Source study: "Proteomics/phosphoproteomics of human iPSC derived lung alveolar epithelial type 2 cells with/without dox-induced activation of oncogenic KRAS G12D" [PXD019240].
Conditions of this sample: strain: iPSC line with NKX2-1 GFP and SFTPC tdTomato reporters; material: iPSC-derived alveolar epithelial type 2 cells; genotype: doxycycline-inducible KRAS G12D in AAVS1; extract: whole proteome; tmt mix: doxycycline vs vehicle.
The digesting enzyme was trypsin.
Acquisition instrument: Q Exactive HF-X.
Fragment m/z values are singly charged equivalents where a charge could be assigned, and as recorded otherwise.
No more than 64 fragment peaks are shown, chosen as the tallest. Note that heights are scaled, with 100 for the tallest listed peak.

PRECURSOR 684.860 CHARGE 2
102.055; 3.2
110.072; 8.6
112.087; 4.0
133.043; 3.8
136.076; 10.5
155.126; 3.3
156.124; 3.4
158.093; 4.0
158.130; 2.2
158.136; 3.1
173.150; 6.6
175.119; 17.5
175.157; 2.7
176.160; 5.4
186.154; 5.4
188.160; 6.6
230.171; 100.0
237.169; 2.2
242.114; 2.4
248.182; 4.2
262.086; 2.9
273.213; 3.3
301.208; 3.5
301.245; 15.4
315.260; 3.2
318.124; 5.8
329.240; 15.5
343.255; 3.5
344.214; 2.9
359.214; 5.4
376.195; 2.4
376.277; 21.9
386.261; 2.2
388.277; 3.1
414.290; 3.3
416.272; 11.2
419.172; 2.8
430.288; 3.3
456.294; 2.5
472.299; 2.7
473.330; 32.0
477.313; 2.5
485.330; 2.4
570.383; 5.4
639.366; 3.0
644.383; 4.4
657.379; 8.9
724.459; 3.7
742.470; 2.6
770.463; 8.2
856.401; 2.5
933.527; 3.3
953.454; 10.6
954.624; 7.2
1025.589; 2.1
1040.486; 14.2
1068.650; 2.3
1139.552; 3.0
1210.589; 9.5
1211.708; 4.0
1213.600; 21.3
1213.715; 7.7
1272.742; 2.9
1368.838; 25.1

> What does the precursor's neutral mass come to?
1367.705 Da, found by subtracting 1.00728 from the m/z and multiplying the difference by 2.

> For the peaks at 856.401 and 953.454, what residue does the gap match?
Between the peaks lies a gap of 97.053, matching proline (P), for which the residue mass is 97.053.

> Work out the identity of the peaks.
y1 +R 175.119
y7 856.401
y8 +P 953.454
y9 +S 1040.486
b1 +(tmt)-V 329.240
b2 +S 416.272
b5 +PGS 657.379
b6 +L 770.463
b7 +Y 933.527
y1-17 158.093
y2-17 318.124
y3-17 419.172
b5-18 639.366
a1 301.245
a2 388.277
a3 485.330
a6 742.470
internal SPG 242.114
imm. R-17 112.087
imm. C(cam) 133.043
imm. Y 136.076
whole tag 230.171

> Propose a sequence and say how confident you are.
(tmt)-VSPGSLYTC(cam)R (prob. 0.99)